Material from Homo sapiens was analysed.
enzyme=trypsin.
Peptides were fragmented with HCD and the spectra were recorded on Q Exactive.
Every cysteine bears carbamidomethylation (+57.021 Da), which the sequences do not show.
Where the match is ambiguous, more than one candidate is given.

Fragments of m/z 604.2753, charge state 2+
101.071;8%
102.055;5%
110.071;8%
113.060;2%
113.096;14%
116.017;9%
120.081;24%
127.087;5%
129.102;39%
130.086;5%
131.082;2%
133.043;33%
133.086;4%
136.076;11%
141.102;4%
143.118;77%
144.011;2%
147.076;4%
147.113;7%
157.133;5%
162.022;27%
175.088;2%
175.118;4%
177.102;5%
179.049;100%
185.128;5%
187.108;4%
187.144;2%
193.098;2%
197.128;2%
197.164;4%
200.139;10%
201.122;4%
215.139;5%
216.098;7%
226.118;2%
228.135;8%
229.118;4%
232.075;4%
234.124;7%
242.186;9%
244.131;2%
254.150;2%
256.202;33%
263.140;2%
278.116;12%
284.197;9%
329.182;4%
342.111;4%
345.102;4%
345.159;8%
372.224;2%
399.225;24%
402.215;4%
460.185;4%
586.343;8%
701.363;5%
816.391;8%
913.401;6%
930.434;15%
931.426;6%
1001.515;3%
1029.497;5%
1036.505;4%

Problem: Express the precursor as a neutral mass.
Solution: 1206.536 Da, i.e. (m/z − 1.00728) × 2.

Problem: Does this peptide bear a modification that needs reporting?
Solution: None.

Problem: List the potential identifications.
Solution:
  KICALDDNVC - 99%

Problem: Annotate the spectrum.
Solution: 179.049 y1; 133.043 Imm-C(cam); 930.434 b8; 278.116 y2; 242.186 b2; 816.391 b7; 345.159 internal-ICA; 586.343 b5; 913.401 b8-NH3; 1029.497 b9; 701.363 b6; 402.215 b3; 460.185 internal-CALD; 345.102 internal-DDN

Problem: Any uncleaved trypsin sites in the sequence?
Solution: Cleavage was missed after K1, for a total of 1.